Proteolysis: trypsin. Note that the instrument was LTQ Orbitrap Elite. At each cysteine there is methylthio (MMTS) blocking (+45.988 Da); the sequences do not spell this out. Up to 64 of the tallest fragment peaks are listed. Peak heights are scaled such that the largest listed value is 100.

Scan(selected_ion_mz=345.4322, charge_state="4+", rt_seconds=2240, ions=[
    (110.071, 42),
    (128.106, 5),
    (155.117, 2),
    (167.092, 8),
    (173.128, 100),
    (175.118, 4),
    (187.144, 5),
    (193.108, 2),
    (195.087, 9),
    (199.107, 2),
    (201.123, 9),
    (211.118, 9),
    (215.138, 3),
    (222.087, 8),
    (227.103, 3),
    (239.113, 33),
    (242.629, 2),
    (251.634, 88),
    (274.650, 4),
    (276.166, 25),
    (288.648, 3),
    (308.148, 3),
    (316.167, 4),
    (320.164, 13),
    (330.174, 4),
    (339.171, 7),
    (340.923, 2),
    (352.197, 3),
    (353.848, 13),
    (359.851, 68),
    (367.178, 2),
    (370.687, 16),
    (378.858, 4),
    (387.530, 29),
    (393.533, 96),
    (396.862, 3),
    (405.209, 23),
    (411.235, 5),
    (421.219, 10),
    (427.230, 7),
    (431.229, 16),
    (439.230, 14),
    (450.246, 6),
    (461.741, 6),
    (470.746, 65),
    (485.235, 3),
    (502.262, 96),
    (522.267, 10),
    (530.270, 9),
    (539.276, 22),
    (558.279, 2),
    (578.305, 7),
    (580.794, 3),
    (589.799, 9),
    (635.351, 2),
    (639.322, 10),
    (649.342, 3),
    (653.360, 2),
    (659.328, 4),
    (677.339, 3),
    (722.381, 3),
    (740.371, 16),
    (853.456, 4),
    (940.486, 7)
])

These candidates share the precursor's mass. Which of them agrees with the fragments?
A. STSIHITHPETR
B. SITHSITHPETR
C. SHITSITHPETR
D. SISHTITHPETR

B
Ion types: b and y; matched: 13 for A, 20 for B, 15 for C and 16 for D.

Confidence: 0.99
Fragment ions:
173.128 → a_2
393.533 → y_10(3+)
502.262 → y_4
251.634 → y_4(2+)
359.851 → y_9(3+)
470.746 → y_8(2+)
110.071 → immonium H
239.113 → int. TH
276.166 → y_2
405.209 → y_3
539.276 → y_9(2+)
740.371 → y_6
431.229 → y_11(3+)
370.687 → y_6(2+)
439.230 → b_4
320.164 → y_5(2+)
421.219 → b_4-H2O
639.322 → y_5
211.118 → int. TH-CO
530.270 → y_9-H2O(2+)
201.123 → b_2
589.799 → y_10(2+)
427.230 → y_7(2+)
940.486 → y_8
461.741 → y_8-H2O(2+)
411.235 → a_4
187.144 → int. IT-CO
853.456 → y_7
175.118 → y_1
485.235 → y_4-NH3
722.381 → b_7-H2O
580.794 → y_10-H2O(2+)
227.103 → int. PE
352.197 → int. ITH
215.138 → int. IT
199.107 → int. PE-CO
242.629 → y_4-H2O(2+)